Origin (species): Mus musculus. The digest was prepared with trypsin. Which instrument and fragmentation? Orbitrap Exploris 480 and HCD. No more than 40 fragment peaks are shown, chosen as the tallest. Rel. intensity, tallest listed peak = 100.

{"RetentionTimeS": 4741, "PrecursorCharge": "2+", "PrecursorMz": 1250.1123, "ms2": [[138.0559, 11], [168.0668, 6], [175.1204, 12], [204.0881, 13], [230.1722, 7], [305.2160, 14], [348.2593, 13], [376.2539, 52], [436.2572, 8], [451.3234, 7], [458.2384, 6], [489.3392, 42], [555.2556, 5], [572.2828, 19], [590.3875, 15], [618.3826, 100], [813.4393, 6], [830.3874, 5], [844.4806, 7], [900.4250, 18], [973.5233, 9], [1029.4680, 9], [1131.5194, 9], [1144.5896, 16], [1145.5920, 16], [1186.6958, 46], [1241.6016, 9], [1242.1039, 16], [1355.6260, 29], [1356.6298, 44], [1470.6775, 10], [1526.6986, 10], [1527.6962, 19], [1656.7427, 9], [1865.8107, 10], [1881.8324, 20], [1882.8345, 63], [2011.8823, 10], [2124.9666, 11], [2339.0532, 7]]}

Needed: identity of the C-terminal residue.
R = arginine.

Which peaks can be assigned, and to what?
175.1204 y1 +R, 458.2384 y4 +GPE, 572.2828 y5 +N, 900.4250 y8 +AQE, 1029.4680 y9 +E, 1355.6260 y12 +PQT, 1526.6986 y14 +GN, 1881.8324 y17 +PEE, 376.2539 b1 +(tmtpro)-A, 489.3392 b2 +L, 618.3826 b3 +E, 844.4806 b5 +PE, 973.5233 b6 +E, 1144.5896 b8 +GN, 555.2556 y5-NH3, 348.2593 a1, 590.3875 a3, 1241.6016 precursor-NH3 2+, 305.2160 whole tag, 1145.5920 b8 13C, 1242.1039 precursor-NH3 2+ 13C, 1356.6298 y12 13C, 1527.6962 y14 13C

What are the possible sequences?
(tmtpro)-ALEPEEGNPQTEAQENGPER
Posterior probability: 0.99
Alternative assignments: -

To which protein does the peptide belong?
17S U2 SnRNP complex component HTATSF1 (Htatsf1, Q8BGC0), residues 481 to 500.

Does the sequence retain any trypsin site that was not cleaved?
No, none.